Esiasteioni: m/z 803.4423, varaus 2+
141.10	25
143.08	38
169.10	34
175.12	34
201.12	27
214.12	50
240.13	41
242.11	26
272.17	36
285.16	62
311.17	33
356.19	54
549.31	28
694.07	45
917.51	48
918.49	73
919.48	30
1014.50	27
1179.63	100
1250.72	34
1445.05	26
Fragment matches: 143.08 b2 | 175.12 y1 | 214.12 b3 | 240.13 int AAP | 285.16 b4 | 311.17 int AAAP | 356.19 b5 | 1250.72 y12
Rank 1: AAAAAAPPPLDVMAALR, very likely, 90%
Molecular formula: C71H120N20O20S
Monoisotopic mass: 1604.8708 Da
Precursor mass error: -0.5 ppm
Cleavages seen: 5 of 16
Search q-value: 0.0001
Species: Mycobacterium tuberculosis
Observed mass: 1604.870 Da

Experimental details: The analysed material came from Mycobacterium tuberculosis. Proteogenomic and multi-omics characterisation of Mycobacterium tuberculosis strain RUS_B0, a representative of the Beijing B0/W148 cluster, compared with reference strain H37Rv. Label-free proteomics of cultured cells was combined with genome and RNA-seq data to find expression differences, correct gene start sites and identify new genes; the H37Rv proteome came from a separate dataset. Sample details: material: cells; medium: Middlebrook 7H9 with OADC; extract: whole-cell lysate, in-gel trypsin digest. The proteins were cleaved with trypsin. Instrument: Q Exactive.